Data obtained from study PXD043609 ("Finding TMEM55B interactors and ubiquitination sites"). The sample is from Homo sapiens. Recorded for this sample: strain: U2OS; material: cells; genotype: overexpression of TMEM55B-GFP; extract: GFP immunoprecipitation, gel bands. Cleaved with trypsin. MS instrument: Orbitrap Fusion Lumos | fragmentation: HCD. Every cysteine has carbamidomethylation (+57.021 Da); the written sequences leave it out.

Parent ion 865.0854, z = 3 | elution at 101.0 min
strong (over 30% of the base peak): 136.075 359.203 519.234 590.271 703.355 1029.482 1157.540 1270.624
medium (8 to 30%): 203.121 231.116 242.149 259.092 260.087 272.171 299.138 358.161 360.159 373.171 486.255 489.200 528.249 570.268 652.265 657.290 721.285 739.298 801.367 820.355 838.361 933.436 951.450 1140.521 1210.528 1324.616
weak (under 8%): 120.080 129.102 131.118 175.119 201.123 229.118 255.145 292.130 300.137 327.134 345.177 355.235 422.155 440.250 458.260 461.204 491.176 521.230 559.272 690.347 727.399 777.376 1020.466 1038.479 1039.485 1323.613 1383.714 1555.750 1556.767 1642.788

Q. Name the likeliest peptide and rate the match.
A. MVEEYSVLSGDILQYYLACSPR
Assignment confidence: 0.99
Could also be: none found

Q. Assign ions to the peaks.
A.
imm(Y) 136.075
y1 175.119
int LS 201.123
a2 203.121
int VE 229.118
b2 231.116
int LQ 242.149
y2-NH3 255.145
int EE 259.092
int SGD 260.087
y2 272.171
int QY 292.130
int YY-CO 299.138
int YY 327.134
int ILQ 355.235
int VEE 358.161
y3 359.203
b3 360.159
int LSGD 373.171
int EEY 422.155
a4 461.204
b4 489.200
y4 519.234
y9-H2O^2 570.268
y5 590.271
b5 652.265
y6 703.355
b6-H2O 721.285
b6 739.298
b7-H2O 820.355
b7 838.361
b8-H2O 933.436
b8 951.450
b9-H2O 1020.466
y8 1029.482
b9 1038.479
b9 iso1 1039.485
y9-NH3 1140.521
y9 1157.540
b11 1210.528
y10 1270.624
b12 1323.613
b12 iso1 1324.616
y11 1383.714
y13 1555.750
y14 1642.788

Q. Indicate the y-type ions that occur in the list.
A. y1, y2, y3, y4, y5, y6, y8, y9, y10, y11, y13 and y14.